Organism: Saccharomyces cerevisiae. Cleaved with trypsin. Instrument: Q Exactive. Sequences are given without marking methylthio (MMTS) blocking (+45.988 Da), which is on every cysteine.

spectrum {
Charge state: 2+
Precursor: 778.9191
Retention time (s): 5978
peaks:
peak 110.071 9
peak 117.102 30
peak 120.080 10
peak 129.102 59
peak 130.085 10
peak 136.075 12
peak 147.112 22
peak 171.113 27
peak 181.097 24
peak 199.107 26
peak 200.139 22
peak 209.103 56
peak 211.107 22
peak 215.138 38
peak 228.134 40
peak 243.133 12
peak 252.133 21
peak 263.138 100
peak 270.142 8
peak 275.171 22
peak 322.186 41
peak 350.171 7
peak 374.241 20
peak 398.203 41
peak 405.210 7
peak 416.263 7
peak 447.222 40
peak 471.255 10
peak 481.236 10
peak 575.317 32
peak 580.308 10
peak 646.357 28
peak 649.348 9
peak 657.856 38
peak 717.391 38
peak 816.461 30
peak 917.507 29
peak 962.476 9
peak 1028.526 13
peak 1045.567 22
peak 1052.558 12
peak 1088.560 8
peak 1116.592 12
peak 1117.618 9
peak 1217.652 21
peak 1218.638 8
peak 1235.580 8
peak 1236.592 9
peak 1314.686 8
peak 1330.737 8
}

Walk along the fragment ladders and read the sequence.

Precursor neutral mass is 1555.824 Da (m/z 778.9191, charge state 2+).

y ions, from the C-terminus, starting at water plus a proton (19.018):
y2 263.138: +244.120 = a gap that could be F + P, or L/I + M
y3 350.171: +87.033 = S
y4 447.222: +97.051 = P
y5 575.317: +128.095 = K
y6 646.357: +71.040 = A
y7 717.391: +71.034 = A
y8 816.461: +99.070 = V
y9 917.507: +101.046 = T
y10 1045.567: +128.060 = Q
y11 1116.592: +71.025 = A
y12 1217.652: +101.060 = T
From the final y ion to the whole peptide (MH+): 339.18 = an unread stretch

From these steps alone: <gap 339.18>TAQTVAAKPS<gap 244.120>.

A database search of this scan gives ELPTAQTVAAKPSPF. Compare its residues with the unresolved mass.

The gap of 339.18 is ELP, calculated 339.179.
The gap of 244.120 is PF, calculated 244.121.
Calculated mass 1555.825 Da; observed 1555.824 Da.

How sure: 0.99
Peak identities: {"120.080": "imm. F", "171.113": "int VA", "181.097": "int PT-18", "199.107": "int PT", "200.139": "int AK", "215.138": "a2", "243.133": "b2", "252.133": "int PTA-18", "263.138": "y2", "270.142": "int PTA", "350.171": "y3", "398.203": "int PTAQ", "447.222": "y4", "575.317": "y5", "646.357": "y6", "649.348": "y13-17^2+", "657.856": "y13^2+", "717.391": "y7", "816.461": "y8", "917.507": "y9", "1045.567": "y10", "1116.592": "y11", "1217.652": "y12"}